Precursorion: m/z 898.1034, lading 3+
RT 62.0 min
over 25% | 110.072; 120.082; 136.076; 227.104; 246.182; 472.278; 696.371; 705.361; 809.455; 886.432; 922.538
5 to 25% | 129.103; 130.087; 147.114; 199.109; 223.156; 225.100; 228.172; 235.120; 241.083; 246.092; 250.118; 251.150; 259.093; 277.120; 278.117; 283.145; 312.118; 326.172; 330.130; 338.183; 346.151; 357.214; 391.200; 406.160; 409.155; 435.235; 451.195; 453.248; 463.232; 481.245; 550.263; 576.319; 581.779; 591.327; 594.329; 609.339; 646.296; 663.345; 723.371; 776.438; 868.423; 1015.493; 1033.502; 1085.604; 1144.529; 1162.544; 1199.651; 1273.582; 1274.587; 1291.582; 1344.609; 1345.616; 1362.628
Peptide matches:
1) ETLHLEYFEEAMNYLLSHPEVK, 99%
Theoretical neutral mass: 2691.2891 Da | Precursor mass error: -0.3 ppm | Matched intensity: 94% | Cleavages seen: 17 of 21 | Organism: Homo sapiens | Observed mass: 2691.288 Da | Residues the ladder does not order: E1-H4, P19-E20
Peak assignments:
110.072,imm. H
120.082,imm. F
129.103,y(1)-H2O
130.087,y(1)-NH3
136.076,imm. Y
147.114,y(1)
199.109,internal PE-CO
223.156,internal LH-CO
225.100,internal SH
227.104,internal PE
228.172,y(2)-H2O
235.120,internal HP
241.083,internal EE-H2O
246.092,internal MN
246.182,y(2)
250.118,internal NY-CO
251.150,internal LH
259.093,internal EE
277.120,internal FE
278.117,internal NY
312.118,internal EEA-H2O
326.172,b(3)-H2O
330.130,internal EEA
338.183,internal LSH
357.214,y(3)-H2O
391.200,internal NYL
406.160,internal FEE
409.155,internal MNY
435.235,internal LSHP
451.195,internal SHPE
453.248,a(4)
463.232,b(4)-H2O
472.278,y(4)
481.245,b(4)
576.319,b(5)-H2O
581.779,b(9)(2+)
591.327,y(5)-H2O
594.329,b(5)
609.339,y(5)
646.296,b(10)(2+)
696.371,y(6)
705.361,b(6)-H2O
723.371,b(6)
809.455,y(7)
868.423,b(7)-H2O
886.432,b(7)
922.538,y(8)
1015.493,b(8)-H2O
1033.502,b(8)
1085.604,y(9)
1144.529,b(9)-H2O
1162.544,b(9)
1199.651,y(10)
1291.582,b(10)
1344.609,b(11)-H2O
1345.616,b(11)-H2O isotope
1362.628,b(11)

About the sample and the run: In terms of species, the sample is from Homo sapiens. Fragmented using HCD.